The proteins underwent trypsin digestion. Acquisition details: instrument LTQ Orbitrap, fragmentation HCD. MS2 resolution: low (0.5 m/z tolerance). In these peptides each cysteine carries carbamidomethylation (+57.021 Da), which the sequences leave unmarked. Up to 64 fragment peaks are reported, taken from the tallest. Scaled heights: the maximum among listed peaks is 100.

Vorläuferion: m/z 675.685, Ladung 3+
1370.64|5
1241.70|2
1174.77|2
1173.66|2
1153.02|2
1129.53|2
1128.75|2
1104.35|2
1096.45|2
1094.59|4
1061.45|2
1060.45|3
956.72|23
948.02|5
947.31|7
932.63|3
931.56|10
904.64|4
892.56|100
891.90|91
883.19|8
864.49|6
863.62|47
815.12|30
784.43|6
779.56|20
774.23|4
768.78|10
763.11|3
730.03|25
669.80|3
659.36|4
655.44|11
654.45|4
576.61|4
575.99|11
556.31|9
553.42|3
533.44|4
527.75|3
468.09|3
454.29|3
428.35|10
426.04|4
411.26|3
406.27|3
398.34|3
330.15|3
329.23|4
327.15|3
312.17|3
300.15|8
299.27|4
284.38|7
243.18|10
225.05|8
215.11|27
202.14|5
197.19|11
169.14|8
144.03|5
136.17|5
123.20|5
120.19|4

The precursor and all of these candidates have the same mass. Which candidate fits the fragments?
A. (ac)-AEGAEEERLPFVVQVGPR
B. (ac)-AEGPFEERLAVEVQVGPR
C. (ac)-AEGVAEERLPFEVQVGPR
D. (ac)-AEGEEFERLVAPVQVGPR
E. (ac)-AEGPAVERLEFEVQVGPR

It is E, (ac)-AEGPAVERLEFEVQVGPR. Per candidate, the matched b and y ions number 13 for A, 16 for B, 16 for C, 12 for D and 22 for E.

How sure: strong
Fragment matches: immonium F at 120.19, a2 at 215.11, b2-H2O at 225.05, b2 at 243.18, b3 at 300.15, y3-NH3 at 312.17, y3 at 329.23, y4-NH3 at 411.26, y4 at 428.35, y5 at 556.31, y15 3+ at 575.99, y6 at 655.44, y12 2+ at 730.03, y13 2+ at 779.56, y7 at 784.43, y14 2+ at 815.12, y15 2+ at 863.62, y16-H2O 2+ at 883.19, y16 2+ at 891.90, y8 at 931.56, y8 13C at 932.63, y17 2+ at 956.72, y9 at 1060.45, y9 13C at 1061.45, b10 at 1094.59, y10 at 1173.66, y10 13C at 1174.77, b11 at 1241.70, b12 at 1370.64